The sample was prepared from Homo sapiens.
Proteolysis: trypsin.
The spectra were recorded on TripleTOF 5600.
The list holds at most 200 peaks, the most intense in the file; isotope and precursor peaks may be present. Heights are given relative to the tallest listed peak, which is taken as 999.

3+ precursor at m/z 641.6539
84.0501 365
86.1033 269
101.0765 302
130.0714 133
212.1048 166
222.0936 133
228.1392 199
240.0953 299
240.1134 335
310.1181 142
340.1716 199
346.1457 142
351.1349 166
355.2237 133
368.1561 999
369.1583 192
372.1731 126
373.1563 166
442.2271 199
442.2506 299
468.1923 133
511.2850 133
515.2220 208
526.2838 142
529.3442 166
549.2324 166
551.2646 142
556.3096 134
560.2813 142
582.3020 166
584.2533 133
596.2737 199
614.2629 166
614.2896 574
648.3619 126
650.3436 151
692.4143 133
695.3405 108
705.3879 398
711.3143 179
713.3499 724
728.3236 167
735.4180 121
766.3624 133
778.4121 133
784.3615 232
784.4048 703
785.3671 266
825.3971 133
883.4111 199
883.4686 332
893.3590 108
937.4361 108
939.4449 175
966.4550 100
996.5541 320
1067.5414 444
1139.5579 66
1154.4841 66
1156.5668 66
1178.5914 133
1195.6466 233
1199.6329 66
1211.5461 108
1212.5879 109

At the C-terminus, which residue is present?
The residue is lysine (K).

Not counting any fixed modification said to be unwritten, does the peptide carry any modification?
Yes, the peptide carries cyclisation to pyroglutamate on the N-terminus.

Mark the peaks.
a2 212.1048
b2 240.0953
b3-NH3 351.1349
b3 368.1561
b3 iso1 369.1583
y9 2+ 442.2271
b4 515.2220
y6-H2O 596.2737
y6 614.2896
y7-H2O 695.3405
b6-NH3 711.3143
y7 713.3499
b6 728.3236
y15 2+ 778.4121
y8 784.4048
y9 883.4686
y10 996.5541
y12-NH3 1178.5914
y12 1195.6466

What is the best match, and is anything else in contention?
(pyro)-QQQFNVQALVAVGDHASK
Confidence: 99%

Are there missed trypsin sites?
None present.

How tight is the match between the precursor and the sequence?
Compared with the calculated m/z (641.6622), the error amounts to -12.9 ppm.

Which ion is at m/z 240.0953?
m/z 240.0953 is assigned as b2, that is, the first 2 residues (QQ), charge 1+.

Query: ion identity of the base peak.
m/z 368.1561 is due to b3, that is, the first 3 residues (QQQ), charge 1+.